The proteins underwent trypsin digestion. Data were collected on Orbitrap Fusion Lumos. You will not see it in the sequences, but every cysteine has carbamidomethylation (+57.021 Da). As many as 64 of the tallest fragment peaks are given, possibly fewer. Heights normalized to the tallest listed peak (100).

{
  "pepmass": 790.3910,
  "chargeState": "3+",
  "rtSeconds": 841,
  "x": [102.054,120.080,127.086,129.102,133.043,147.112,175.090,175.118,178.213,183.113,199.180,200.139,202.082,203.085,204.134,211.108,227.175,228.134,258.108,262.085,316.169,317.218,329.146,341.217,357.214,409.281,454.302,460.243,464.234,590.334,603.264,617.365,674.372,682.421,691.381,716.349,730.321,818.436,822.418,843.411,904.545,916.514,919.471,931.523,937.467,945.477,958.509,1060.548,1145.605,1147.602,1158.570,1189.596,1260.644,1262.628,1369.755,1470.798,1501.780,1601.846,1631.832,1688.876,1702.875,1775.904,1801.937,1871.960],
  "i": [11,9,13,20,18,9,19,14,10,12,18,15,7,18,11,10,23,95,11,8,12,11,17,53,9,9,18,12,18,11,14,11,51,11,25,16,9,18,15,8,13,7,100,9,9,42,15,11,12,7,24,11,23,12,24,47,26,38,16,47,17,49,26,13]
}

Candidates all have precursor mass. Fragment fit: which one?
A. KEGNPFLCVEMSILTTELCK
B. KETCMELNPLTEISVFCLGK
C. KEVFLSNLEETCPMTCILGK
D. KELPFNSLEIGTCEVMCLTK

Choice C, KEVFLSNLEETCPMTCILGK. For the b and y ions, the match counts are 1 for A, 3 for B, 14 for C and 1 for D.

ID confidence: confident, 99%
Assigned peaks:
imm(E): 102.054
imm(F): 120.080
y1-H2O: 129.102
imm(C(cam)): 133.043
y1: 147.112
y2: 204.134
y3: 317.218
b3: 357.214
y8++: 460.243
y5: 590.334
internal PMTCI: 603.264
b5: 617.365
y6: 691.381
internal PMTCIL: 716.349
b7: 818.436
y7: 822.418
y8: 919.471
b8: 931.523
b9: 1060.548
b10: 1189.596